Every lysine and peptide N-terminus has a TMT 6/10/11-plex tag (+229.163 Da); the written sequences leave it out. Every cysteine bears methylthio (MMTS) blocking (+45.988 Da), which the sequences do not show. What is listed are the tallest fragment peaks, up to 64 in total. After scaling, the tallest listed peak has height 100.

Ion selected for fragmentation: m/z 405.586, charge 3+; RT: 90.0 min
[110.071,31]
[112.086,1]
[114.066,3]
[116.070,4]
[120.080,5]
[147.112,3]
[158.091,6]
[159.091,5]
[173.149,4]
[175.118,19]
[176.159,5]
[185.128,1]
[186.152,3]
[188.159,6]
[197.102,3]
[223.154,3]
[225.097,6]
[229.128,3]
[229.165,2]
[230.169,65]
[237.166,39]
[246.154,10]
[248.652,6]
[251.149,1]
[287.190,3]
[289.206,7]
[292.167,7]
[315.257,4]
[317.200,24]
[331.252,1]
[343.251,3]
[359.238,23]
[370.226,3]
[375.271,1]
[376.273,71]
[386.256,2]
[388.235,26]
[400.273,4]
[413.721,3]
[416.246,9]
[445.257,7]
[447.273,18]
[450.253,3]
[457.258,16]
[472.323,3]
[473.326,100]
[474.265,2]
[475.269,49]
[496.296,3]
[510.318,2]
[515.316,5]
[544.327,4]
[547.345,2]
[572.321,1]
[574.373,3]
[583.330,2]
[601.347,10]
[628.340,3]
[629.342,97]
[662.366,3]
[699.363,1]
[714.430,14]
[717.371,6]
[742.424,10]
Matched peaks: 376.273 y1, 473.326 y2, 237.166 y2++, 317.200 b1, 388.235 b2, 475.269 b3, 572.321 b4, 629.342 b5, 742.424 b6, 370.226 b2-H2O, 457.258 b3-H2O, 289.206 a1, 447.273 a3, 544.327 a4, 601.347 a5, 714.430 a6, 230.169 cleaved tag
Match: SASPGLPK [99%]
Mods: only the fixed ones; Molecular formula: C49[13C]8H97N11[15N]2O15; Calculated mass: 1213.7436 Da; Explained intensity: 70%; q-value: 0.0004; Neutral mass: 1213.736 Da

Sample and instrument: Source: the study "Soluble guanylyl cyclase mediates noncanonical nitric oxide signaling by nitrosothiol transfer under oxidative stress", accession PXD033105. Species listed for the study: Mus musculus and Rattus norvegicus. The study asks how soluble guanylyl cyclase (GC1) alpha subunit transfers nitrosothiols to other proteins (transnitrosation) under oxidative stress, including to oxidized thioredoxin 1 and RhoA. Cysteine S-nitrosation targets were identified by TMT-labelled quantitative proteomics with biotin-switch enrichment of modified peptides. The digesting enzyme was trypsin. Measurements were performed with Q Exactive HF as the instrument.